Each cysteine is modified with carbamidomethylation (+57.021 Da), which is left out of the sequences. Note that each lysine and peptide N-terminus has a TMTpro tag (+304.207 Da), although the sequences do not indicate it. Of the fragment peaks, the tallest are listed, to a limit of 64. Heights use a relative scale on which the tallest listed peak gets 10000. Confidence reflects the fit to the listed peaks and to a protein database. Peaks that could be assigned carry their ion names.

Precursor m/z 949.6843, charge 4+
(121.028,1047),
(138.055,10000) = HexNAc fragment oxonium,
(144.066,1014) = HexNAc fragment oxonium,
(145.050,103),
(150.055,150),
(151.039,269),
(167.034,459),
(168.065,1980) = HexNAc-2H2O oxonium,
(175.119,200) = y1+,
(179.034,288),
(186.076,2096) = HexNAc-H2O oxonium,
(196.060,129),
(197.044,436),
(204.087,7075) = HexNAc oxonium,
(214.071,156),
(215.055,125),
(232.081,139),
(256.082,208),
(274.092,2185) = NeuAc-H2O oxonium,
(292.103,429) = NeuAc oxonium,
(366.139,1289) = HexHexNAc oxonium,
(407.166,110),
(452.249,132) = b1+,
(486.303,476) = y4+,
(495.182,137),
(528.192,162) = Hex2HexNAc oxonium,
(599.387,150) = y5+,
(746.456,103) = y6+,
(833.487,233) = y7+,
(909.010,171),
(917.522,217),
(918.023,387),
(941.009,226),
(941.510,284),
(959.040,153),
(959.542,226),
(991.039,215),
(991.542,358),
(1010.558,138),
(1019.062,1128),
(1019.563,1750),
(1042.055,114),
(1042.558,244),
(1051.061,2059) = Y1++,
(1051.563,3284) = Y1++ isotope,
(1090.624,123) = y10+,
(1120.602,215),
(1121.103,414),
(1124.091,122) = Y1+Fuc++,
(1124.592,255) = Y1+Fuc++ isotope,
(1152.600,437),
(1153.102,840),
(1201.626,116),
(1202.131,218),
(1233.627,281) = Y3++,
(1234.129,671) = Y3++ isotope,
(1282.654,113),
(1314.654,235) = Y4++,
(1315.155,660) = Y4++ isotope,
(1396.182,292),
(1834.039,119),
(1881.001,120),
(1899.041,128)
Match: M(ox)IEN(HexNAc4Hex4Fuc1NeuAc1)GSLSFLPTLR
Probability correct: 0.90
Formula: C151[13C]7H260N24[15N]2O77S; Precursor mass error: -1.2 ppm; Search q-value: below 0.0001; Taxon: Homo sapiens

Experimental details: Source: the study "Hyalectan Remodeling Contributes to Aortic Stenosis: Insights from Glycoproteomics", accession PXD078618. The sample material stems from Homo sapiens. Sample details: material: aortic valve leaflet; extract: guanidine HCl extract, glycopeptide enriched (HILIC-Z); multiplexed groups: control valve, noncalcified and calcified regions of diseased valve, pooled reference. Proteolytic enzyme: trypsin. Instrument: Orbitrap Ascend; fragmentation: HCD.